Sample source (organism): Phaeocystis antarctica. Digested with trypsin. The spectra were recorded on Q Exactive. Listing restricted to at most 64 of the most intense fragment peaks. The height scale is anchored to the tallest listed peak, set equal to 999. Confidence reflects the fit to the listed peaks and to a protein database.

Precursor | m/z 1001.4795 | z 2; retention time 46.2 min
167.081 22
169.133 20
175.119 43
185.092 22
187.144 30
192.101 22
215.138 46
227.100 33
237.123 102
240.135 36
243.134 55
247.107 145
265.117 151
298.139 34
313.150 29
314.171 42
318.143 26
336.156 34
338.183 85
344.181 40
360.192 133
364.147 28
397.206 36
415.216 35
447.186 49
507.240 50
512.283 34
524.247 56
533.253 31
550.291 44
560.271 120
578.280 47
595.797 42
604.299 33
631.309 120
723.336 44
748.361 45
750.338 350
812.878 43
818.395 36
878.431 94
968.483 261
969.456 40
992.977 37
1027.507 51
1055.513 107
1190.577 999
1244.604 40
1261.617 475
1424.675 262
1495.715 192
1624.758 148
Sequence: ELVHDFYNSRYASC[Carbamidomethyl]LK 0.65
Identified fragments: 215.138 = a2, 243.134 = b2, 631.309 = b10++, 748.361 = b12++, 992.977 = prec-NH3++, 1261.617 = b10, 1424.675 = b11, 1495.715 = b12